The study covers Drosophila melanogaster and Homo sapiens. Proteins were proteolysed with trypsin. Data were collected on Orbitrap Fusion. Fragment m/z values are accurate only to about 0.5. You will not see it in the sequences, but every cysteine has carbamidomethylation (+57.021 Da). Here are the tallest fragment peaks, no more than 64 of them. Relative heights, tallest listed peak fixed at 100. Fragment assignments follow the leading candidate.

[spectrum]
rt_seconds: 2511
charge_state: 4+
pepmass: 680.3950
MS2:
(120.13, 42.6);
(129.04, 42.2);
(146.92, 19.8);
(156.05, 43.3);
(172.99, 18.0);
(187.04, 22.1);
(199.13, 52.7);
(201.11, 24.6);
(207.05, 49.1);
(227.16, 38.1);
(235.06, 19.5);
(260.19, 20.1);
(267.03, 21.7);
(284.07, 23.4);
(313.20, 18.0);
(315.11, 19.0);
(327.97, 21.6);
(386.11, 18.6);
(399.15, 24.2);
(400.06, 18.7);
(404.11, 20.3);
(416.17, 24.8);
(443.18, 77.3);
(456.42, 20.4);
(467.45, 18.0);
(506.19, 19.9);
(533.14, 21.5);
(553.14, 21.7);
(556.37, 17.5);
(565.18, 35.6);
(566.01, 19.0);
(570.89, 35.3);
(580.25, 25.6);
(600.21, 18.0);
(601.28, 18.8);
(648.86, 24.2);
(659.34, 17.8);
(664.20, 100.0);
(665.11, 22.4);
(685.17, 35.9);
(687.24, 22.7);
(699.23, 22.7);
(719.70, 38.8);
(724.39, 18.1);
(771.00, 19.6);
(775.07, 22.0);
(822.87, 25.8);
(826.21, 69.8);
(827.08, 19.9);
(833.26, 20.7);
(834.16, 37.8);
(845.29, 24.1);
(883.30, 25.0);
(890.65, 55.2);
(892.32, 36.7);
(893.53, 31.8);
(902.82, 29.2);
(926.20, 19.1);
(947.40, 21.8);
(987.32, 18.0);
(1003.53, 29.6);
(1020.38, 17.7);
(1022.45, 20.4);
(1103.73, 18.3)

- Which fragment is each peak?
  156.05 → y1
284.07 → y2
207.05 → y3 2+
570.89 → y10 2+
456.42 → y12 3+
719.70 → y13 2+
890.65 → y16 2+
947.40 → y17 2+
1003.53 → y18 2+
227.16 → b2
399.15 → b4
267.03 → y2-NH3
724.39 → b14-H2O 2+
199.13 → a2

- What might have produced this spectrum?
  #1 IIDGINSLLQLTALLAKLCIAAEKH 0.99

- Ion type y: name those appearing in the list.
  y1, y2, y3, y10, y12, y13, y16, y17 and y18.